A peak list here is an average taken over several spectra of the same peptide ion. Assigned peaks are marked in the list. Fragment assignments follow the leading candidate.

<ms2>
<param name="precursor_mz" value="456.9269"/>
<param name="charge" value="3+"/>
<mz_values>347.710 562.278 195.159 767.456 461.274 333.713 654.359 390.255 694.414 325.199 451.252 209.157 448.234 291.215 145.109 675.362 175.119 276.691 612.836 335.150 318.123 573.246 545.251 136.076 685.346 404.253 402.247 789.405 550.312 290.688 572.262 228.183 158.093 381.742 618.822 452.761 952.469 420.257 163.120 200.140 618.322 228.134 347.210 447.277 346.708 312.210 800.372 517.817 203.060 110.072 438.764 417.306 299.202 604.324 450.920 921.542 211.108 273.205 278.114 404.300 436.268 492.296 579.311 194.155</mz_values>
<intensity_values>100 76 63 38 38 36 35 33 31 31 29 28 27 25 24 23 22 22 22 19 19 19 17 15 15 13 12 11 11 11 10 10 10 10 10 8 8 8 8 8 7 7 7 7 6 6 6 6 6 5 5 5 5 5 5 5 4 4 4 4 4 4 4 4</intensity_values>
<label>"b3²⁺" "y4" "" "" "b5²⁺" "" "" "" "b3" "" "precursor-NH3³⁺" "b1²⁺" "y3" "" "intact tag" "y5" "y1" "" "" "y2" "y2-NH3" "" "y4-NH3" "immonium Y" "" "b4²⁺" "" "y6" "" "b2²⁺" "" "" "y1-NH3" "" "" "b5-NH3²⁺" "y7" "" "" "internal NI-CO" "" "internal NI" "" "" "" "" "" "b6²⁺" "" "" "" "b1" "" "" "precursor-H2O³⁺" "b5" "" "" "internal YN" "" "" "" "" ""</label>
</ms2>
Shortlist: {"(itraq4)-K(itraq4)YNINIC(cam)R": "99%"}
Calculated monoisotopic mass: 1367.7587 Da | Matched intensity: 53% | Cleavages seen: 7 of 7 | Residues the ladder does not order: none

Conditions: The sample was obtained from Plasmodium falciparum. How were the ions fragmented? By HCD.